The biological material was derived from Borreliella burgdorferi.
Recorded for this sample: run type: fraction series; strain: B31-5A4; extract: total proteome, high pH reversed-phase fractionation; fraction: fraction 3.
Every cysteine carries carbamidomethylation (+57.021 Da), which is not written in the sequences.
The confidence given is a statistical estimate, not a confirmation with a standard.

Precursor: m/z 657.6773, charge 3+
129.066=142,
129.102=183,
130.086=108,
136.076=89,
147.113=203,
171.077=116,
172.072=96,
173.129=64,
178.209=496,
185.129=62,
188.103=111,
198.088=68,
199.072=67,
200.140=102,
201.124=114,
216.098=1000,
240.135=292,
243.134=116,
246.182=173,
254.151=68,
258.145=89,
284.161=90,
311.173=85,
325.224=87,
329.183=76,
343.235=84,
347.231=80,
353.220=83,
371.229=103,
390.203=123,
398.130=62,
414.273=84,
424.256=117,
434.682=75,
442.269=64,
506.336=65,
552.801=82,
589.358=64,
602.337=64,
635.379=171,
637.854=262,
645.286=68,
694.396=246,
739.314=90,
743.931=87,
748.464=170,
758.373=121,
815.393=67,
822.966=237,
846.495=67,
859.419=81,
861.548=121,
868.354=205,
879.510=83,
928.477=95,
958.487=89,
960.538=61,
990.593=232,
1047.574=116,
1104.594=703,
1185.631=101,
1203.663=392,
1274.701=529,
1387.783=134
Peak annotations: 129.102 y_1-H2O, 130.086 y_1-NH3, 136.076 Imm-Y, 147.113 y_1, 246.182 y_2, 434.682 b_7++, 506.336 y_4, 635.379 y_5, 739.314 b_6, 748.464 y_6, 861.548 y_7, 868.354 b_7, 990.593 y_8
Leading candidate: M[+15.9949]KEYGNEIELIEFIVK (confidence 99%)
PTMs: oxidation on M1
Molecular formula: C90H143N19O28S
Precursor mass error: +1.5 ppm
Share of listed intensity explained: 19%
Bonds covered: 9 of 15
Measured neutral mass: 1970.010 Da
Order not shown by the fragments: M1-N6, F13-I14